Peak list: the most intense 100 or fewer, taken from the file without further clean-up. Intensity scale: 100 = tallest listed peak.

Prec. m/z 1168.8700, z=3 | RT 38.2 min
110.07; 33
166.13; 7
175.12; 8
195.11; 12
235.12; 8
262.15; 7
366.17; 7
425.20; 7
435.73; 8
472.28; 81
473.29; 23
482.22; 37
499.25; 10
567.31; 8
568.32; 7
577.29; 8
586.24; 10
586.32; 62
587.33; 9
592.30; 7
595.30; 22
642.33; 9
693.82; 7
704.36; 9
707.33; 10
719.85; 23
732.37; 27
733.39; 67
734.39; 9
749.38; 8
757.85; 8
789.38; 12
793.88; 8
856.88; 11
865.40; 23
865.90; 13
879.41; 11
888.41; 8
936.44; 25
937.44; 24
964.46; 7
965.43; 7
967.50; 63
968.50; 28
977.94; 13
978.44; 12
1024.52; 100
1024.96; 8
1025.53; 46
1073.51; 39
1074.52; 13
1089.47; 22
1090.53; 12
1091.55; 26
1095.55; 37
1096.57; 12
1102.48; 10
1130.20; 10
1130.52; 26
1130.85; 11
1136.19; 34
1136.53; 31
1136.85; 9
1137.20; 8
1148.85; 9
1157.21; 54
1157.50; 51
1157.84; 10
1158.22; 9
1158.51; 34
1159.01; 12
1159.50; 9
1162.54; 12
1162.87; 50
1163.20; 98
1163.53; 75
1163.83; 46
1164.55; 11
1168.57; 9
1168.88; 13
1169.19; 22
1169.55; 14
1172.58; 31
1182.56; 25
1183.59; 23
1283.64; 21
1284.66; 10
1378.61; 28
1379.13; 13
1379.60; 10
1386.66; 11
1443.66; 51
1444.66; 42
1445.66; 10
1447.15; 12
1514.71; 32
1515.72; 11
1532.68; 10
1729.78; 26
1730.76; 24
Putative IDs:
1. (+42.01)-LTEGLHGFHVHEFGDNTAGC(+57.02)TSAGPHFNPLSR | strong
Modifications: acetylation on the N-terminus and carbamidomethylation on C20 | Elemental formula: C153H222N46O48S | Calculated monoisotopic mass: 3503.6065 Da | Intensity explained: 45% | From protein: Superoxide dismutase [Cu-Zn] (SOD1, P00441) | Position in protein: 39-70 | Taxon: Homo sapiens | Order not shown by the fragments: L1-G19, T21-S22, P29-L30
Interpreted peaks: 110.07: imm(H), 175.12: y1+, 262.15: y2+, 366.17: int. VHE, 425.20: b4-H2O+, 435.73: y7++, 472.28: y4+, 473.29: y4+ 13C, 586.32: y5+, 587.33: y5+ 13C, 642.33: y12++, 732.37: b7-H2O+, 733.39: y6+, 734.39: y6+ 13C, 967.50: y8+, 968.50: y8+ 13C, 1024.52: y9+, 1025.53: y9+ 13C, 1095.55: y10+, 1096.57: y10+ 13C, 1102.48: b20-H2O++, 1162.87: prec-H2O+++, 1163.20: prec-H2O+++ 13C, 1163.53: prec-H2O+++ 13C2, 1283.64: y12+, 1443.66: y13+, 1444.66: y13+ 13C, 1445.66: y13+ 13C2

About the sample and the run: The material is from Homo sapiens. Spectra were acquired by HCD fragmentation.